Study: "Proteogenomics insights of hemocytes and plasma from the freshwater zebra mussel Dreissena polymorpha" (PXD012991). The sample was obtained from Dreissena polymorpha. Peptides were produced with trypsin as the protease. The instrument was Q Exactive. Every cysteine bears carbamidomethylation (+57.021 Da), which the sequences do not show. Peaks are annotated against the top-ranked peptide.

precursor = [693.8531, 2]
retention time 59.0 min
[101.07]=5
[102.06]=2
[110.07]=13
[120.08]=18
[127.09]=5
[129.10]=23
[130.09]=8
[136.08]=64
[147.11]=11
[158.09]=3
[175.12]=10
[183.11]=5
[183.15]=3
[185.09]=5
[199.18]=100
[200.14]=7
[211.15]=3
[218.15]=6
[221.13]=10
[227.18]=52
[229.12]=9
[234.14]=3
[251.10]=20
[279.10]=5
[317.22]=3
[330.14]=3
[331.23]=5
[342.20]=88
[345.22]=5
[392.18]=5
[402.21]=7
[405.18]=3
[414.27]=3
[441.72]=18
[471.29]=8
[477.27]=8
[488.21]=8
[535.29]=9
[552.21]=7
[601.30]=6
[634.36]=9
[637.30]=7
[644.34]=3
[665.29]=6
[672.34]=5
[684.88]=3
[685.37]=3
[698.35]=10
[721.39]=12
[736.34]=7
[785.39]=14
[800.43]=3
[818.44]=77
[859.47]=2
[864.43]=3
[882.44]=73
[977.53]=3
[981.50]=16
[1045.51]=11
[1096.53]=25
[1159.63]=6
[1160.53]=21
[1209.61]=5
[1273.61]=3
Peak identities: a2 (199.18), b3 (342.20), y8-64 (818.44), y8 (882.44), Y immonium (136.08), b2 (227.18), y10-64 (1096.53), y1-18 (129.10), y10 (1160.53), internal-SY (251.10), y8^2 (441.72), y9-64 (981.50), y7 (785.39), y7-64 (721.39), y9 (1045.51), y1 (147.11), y6 (698.35), y5 (535.29), internal-LD (229.12), y6-64 (634.36), y1-17 (130.09), y5-64 (471.29), internal-PSYGM(ox) (552.21), y2-18 (200.14), y2 (218.15), internal-PSYGM(ox)L (665.29), y11-64 (1209.61), internal-PS (185.09), y3 (331.23), internal-DY (279.10), internal-LDY (392.18), y8-18 (864.43), internal-PSYG (405.18), y4-64 (414.27), y11 (1273.61)
Assignment: ILDYPSYGM(ox)LAK
Reliability: 99%
Mods: oxidation on M9
Chemical formula: C64H99N13O19S
Precursor error: +1.1 ppm
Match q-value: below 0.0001
Observed mass: 1385.692 Da
Order not shown by the fragments: G8-M9